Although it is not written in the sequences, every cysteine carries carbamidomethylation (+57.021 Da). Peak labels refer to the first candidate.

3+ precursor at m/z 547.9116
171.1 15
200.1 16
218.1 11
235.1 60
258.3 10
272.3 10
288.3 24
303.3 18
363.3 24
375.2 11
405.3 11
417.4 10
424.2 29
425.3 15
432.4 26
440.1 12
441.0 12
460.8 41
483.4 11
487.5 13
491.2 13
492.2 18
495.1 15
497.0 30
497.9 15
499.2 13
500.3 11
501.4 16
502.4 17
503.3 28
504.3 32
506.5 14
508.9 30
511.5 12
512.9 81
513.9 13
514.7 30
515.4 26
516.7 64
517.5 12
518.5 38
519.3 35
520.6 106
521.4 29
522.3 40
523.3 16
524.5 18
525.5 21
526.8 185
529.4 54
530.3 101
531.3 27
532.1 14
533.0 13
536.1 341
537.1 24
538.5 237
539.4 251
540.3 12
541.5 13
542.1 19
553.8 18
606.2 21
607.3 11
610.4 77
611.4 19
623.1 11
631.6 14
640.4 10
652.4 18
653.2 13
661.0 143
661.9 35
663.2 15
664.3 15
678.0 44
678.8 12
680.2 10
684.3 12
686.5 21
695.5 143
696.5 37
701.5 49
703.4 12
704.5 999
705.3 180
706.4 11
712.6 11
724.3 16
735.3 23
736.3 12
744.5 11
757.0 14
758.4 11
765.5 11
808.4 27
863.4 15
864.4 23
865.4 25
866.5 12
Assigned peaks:
ion	m/z
y3 +MGR	363.3
y5 +NE	606.2
y6 +E	735.3
y7++ +K	432.4
y8++ +E	497.0
y10++ +LN	610.4
y11++ +T	661.0
y12++ +S	704.5
b2 +SM(ox)	235.1
b5 +STL	536.1
y12-H2O++	695.5
b5 isotope	537.1
y5 isotope	607.3
y6 isotope	736.3
Suggested sequence: SM(ox)STLNEKENEMGR 0.99
Modifications: oxidation on M2 | Formula: C63H108N20O27S2 | Theoretical neutral mass: 1640.7134 Da | Precursor mass error: -0.3 ppm | Share of listed intensity explained: 42% | Cleavages seen: 9 of 13 | Neutral mass: 1640.713 Da

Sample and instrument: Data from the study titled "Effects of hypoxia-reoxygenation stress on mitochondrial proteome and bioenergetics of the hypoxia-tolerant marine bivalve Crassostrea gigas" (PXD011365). Sample source (organism): Magallana gigas. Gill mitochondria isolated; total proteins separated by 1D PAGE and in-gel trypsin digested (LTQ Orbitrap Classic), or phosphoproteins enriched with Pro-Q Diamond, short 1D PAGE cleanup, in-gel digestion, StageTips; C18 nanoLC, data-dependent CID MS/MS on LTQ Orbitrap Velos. The peptides result from digestion with trypsin. Fragment tolerance: 0.5 m/z.